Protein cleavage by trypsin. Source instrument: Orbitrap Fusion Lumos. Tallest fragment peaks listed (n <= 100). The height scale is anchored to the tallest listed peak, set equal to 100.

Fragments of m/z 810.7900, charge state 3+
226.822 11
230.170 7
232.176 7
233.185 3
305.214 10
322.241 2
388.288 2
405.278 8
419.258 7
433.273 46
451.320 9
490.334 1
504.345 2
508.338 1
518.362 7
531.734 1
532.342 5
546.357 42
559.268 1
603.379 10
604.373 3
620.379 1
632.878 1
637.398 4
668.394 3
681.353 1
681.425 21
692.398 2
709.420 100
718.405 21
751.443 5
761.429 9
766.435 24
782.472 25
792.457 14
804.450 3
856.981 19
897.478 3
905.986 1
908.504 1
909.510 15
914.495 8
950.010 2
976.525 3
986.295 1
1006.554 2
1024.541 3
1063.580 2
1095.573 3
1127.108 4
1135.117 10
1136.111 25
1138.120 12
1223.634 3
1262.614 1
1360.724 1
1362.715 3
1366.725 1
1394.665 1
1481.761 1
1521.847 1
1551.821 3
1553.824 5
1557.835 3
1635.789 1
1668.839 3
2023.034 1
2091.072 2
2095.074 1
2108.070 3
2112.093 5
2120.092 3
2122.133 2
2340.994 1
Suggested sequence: [TMTpro]-NLADGK[TMTpro]GAADGTNWK[TMTpro]
ID confidence: 0.99
Other contenders: none
PTMs: a TMTpro tag on the N-terminus, a TMTpro tag on K6 and a TMTpro tag on K15 | Formula: C88[13C]21H175N23[15N]6O32 | Precursor mass error: -0.1 ppm | Share of listed intensity explained: 26% | Backbone bonds with an ion: 12 of 14
Labelled peaks: [(451.320, "y1"), (637.398, "y2"), (751.443, "y3"), (909.510, "y5"), (1024.541, "y6"), (1095.573, "y7"), (1223.634, "y9"), (856.981, "y11^2+"), (914.495, "y12^2+"), (950.010, "y13^2+"), (1006.554, "y14^2+"), (419.258, "b1"), (532.342, "b2"), (603.379, "b3"), (718.405, "b4"), (604.373, "b6^2+"), (632.878, "b7^2+"), (668.394, "b8^2+"), (1521.847, "b10"), (761.429, "b10^2+"), (897.478, "b13^2+"), (620.379, "y2-NH3"), (905.986, "y12-NH3^2+"), (504.345, "a2"), (305.214, "cleaved tag")]